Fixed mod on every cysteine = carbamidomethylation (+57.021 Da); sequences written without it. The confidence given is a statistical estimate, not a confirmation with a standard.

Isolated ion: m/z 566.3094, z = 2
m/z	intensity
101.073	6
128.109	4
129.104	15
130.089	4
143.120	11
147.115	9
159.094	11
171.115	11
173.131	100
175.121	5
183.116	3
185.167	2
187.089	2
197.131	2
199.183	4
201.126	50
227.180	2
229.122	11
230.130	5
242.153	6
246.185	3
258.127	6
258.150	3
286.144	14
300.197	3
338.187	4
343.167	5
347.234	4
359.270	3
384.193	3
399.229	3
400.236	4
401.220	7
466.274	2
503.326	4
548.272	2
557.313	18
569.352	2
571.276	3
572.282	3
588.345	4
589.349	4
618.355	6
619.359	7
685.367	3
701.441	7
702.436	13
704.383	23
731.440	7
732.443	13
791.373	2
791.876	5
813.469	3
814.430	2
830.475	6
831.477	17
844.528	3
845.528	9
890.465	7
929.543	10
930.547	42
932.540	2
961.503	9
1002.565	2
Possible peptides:
- AVAWFGVPER: 0.99
Formula: C54H78N14O13
Monoisotopic mass: 1130.5873 Da
Precursor mass error: +15.0 ppm
Share of listed intensity explained: 19%
Backbone bonds with an ion: 6 of 9
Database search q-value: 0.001
From protein: Gfo/Idh/MocA family oxidoreductase (BTBSAS_160018, A0A1D2KBP8)
Cleavage: one end was not made by the enzyme
Residues the ladder does not order: A1-V2, G6-V7, P8-E9
Assignments: y6 = 704.38 | y5 = 557.31 | a2 = 143.12 | b2 = 171.12 | W immonium = 159.09 | y8 = 961.50 | y7 = 890.47 | y3 = 401.22 | b3 = 242.15 | y1 = 175.12 | y3-NH3 = 384.19

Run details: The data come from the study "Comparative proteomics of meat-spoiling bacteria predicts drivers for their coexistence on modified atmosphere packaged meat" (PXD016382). Sample details: material: bacterial cells; medium: meat simulation medium; time: exponential growth phase. Cleaved with trypsin. Instrument used: Q Exactive HF-X. Fragmentation used: HCD.